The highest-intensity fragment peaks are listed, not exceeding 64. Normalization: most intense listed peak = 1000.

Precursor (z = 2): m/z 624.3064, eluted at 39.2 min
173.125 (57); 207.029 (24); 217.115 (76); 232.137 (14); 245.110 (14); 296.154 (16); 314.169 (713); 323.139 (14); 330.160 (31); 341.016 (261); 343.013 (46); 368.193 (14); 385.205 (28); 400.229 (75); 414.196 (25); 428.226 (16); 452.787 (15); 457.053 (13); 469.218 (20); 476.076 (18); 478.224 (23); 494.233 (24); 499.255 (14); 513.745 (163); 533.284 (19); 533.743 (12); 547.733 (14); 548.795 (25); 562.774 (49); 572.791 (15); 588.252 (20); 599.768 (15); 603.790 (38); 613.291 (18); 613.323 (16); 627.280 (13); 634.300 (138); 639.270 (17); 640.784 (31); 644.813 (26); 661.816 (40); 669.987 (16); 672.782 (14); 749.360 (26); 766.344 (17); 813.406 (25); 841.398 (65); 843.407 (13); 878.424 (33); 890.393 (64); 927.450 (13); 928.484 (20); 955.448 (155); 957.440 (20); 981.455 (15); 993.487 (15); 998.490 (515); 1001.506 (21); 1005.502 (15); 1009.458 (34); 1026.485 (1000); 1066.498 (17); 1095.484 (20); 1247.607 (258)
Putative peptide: IEQQTDGMIGR [0.90]
PTMs: none
Calculated monoisotopic mass: 1246.5976 Da
Mass error: +0.5 ppm
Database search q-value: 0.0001
Protein match: Molybdenum cofactor biosynthesis protein A (CPM_1325, A0A1N5VD32)
Position in protein: 348-358
Protein's organism: Cuniculiplasma divulgatum
Order not shown by the fragments: I1-Q4, T5-D6, G7-I9, G10-R11
What each peak is:
232.137  y(2)
494.233  y(9)-H2O(2+)
499.255  b(4)
533.284  y(5)
749.360  y(7)
1247.607  parent

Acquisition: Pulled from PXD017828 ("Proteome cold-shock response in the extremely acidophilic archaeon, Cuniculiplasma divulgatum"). Origin (species): Cuniculiplasma divulgatum. Recorded for this sample: strain: S5 (JCM 30642T); material: cells; medium: modified DSMZ medium 88. The protein sample was treated with trypsin for digestion.